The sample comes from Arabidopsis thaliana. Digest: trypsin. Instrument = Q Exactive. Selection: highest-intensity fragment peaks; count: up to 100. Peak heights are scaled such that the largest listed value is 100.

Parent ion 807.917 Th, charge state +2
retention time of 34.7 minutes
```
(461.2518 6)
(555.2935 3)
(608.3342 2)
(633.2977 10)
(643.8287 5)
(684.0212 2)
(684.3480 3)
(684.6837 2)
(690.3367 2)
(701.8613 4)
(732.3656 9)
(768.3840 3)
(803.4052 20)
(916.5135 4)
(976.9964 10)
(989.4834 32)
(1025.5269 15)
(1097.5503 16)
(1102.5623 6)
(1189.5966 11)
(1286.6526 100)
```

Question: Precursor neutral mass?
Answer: 1613.819 Da = 2 × (m/z − 1.00728).

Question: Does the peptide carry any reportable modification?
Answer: No reportable modification.

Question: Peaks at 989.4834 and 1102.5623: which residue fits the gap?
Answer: The separation is 113.0789, consistent with leucine or isoleucine (L/I) at residue mass 113.0841.

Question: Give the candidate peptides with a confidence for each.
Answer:
1. TNIPSIWAVGDATNR: 99%

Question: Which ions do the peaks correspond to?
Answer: 461.2518 y4; 555.2935 internal PSIWA; 608.3342 b6-H2O; 633.2977 y6; 643.8287 y12++; 732.3656 y7; 803.4052 y8; 989.4834 y9; 1102.5623 y10; 1189.5966 y11; 1286.6526 y12

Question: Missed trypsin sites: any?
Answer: The peptide contains none.